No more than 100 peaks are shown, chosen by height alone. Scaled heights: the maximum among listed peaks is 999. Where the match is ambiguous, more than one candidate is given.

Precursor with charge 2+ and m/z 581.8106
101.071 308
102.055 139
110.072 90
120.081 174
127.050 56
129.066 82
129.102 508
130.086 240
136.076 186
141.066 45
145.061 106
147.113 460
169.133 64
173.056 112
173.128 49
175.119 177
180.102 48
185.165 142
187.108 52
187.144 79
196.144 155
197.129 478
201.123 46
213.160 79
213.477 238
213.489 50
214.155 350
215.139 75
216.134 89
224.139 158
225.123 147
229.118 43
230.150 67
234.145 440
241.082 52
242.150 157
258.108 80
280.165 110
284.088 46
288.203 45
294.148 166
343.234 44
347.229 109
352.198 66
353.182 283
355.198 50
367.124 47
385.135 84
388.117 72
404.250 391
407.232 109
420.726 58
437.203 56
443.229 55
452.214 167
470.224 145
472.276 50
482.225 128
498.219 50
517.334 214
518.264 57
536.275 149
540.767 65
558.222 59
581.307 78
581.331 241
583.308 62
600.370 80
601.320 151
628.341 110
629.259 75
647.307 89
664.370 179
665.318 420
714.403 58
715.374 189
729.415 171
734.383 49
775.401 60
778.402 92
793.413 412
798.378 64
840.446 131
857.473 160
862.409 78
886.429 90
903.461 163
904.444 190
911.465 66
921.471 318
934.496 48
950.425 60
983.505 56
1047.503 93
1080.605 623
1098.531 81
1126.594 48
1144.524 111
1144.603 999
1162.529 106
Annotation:
  101.071 a1
  102.055 E immonium
  129.102 y1-18
  130.086 y1-17
  147.113 y1
  214.155 a2
  216.134 y2-18
  224.139 b2-18
  225.123 b2-17
  234.145 y2
  242.150 b2
  347.229 y3
  352.198 b3-18
  353.182 b3-17
  404.250 y4
  482.225 b4-17
  517.334 y5
  600.370 y6-64
  629.259 b5-17
  664.370 y6
  729.415 y7-64
  775.401 y7-18
  793.413 y7
  798.378 b7-18
  857.473 y8-64
  903.461 y8-18
  904.444 y8-17
  911.465 b8-18
  921.471 y8
Candidate: QLQEM[Oxidation]LGLSK (0.99)
Modified residues: oxidation on M5
Molecular formula: C49H87N13O17S
Monoisotopic mass: 1161.6064 Da
Mass error: +0.2 ppm
Matched intensity: 42%
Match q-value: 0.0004
Protein: Protein transport protein Sec23A (SEC23A, Q15436)
Protein positions: 199-208
Species: Homo sapiens
Precursor neutral mass: 1161.607 Da
Order not shown by the fragments: Q1-L2

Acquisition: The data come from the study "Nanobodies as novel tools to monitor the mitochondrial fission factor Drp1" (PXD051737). The sample comes from Homo sapiens. Sample conditions: strain: HEK293; material: cell lysate pull-down (bound fraction); extract: nanotrap immunoprecipitation. The protease used was trypsin. What were the spectra measured on? Q Exactive HF. Fragment m/z values are singly charged equivalents where a charge could be assigned, and as recorded otherwise.